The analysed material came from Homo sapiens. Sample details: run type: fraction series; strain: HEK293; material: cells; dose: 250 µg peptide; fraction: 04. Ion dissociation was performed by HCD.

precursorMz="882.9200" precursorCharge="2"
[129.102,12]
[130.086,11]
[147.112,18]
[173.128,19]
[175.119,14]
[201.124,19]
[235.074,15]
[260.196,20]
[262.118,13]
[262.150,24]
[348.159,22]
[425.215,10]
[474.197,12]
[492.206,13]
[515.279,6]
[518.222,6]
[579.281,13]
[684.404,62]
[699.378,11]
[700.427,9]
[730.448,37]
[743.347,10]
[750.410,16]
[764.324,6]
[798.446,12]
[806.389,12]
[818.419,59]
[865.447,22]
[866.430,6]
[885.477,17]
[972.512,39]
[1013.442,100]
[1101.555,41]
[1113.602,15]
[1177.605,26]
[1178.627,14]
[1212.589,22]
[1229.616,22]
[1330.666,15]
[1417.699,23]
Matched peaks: y6 at 684.404, y10 at 1101.555, y9 at 972.512, y13 at 1417.699, y11 at 1229.616, y11-NH3 at 1212.589, b3 at 348.159, y2 at 260.196, a2 at 173.128, b2 at 201.124, y1 at 147.112, y8 at 885.477, y12 at 1330.666, int(M[Oxidation]S) at 235.074, y7 at 798.446, y1-H2O at 129.102, y1-NH3 at 130.086, int(PNNV) at 425.215, b5-H2O at 518.222
Candidate: SIM[Oxidation]STQESSNPNNVLK
Est. probability: 99%
Modifications: oxidation on M3 | Precursor error: -6.0 ppm | Intensity explained: 48% | Protein match: Phosphoribosylformylglycinamidine synthase (PFAS, O15067) | Neutral mass: 1763.825 Da | Order taken from the database: S1-I2, P11-V14